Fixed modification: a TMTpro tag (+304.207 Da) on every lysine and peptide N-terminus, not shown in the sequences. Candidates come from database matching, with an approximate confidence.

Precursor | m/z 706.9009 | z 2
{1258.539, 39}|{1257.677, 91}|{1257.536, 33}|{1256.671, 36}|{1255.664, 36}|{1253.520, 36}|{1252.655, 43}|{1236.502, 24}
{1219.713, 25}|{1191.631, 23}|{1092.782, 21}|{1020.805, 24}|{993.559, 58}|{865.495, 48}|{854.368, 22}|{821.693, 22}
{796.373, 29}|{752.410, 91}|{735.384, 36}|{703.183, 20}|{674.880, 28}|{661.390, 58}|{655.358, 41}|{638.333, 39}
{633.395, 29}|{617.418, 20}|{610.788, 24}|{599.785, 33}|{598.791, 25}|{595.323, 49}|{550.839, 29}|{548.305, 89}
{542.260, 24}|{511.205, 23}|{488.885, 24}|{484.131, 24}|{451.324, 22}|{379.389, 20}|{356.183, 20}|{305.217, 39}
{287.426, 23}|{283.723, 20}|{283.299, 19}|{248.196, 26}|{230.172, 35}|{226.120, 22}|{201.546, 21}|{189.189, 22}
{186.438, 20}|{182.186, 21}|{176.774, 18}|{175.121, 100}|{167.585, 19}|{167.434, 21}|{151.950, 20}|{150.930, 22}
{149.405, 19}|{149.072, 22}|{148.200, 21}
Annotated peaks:
175.12,y1
752.41,y7
548.31,b2
993.56,y9
661.39,b3
865.50,y8
655.36,y6
305.22,tag ion
638.33,y6-NH3
735.38,y7-NH3
633.40,a3
Matches:
1) DQLPPPQTGR - 99%
Intensity explained: 33%
Bonds covered: 5 of 9
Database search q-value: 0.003
Protein match: Tyrosine-protein kinase Mer (Mertk, Q60805)
Protein's organism: Mus musculus
Neutral mass: 1411.787 Da

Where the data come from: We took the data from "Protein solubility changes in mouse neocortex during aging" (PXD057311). The sample comes from Mus musculus. Sample details: run type: fraction series; material: neocortex; fraction: basic pH fraction 42. The enzyme used for digestion was trypsin. The instrument was Orbitrap Exploris 480, and the fragmentation method was HCD.